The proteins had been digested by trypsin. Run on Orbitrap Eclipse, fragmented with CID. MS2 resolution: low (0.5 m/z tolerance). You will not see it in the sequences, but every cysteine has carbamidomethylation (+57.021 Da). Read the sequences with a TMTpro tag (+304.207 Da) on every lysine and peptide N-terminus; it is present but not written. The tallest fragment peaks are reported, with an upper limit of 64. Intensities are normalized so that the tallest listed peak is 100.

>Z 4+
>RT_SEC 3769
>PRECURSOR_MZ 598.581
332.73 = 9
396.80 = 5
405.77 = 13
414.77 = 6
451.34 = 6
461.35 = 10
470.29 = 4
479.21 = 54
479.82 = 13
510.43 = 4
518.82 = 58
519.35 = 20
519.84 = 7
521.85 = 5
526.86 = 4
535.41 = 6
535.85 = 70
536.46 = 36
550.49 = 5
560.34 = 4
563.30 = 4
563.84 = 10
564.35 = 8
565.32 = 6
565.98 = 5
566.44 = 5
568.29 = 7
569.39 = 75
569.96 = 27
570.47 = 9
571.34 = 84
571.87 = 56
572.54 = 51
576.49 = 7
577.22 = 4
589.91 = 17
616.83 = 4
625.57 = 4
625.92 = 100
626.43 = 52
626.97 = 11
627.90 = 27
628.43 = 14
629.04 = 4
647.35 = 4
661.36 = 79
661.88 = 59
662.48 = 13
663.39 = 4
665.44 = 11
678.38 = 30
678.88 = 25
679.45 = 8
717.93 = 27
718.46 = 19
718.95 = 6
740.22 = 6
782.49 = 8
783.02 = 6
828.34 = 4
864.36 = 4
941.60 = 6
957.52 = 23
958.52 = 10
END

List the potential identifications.
STATYEIAITDEQGKR, probability 99%

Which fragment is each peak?
y3 2+ at 332.73 | y5 2+ at 461.35 | y6 2+ at 518.82 | y7 2+ at 569.39 | y8 2+ at 625.92 | y9 2+ at 661.36 | y10 2+ at 717.93 | y11 2+ at 782.49 | b3 at 564.35 | b4 at 665.44 | b5 at 828.34 | b6 at 957.52 | b8 2+ at 571.34 | b9 2+ at 627.90 | b10 2+ at 678.38 | a3 at 536.46 | y10 3+ or b6 2+ at 479.21 | b6 isotope at 958.52

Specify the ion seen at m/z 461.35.
The signal at m/z 461.35 corresponds to y5 2+, namely the last 5 residues (EQGKR), charge 2+.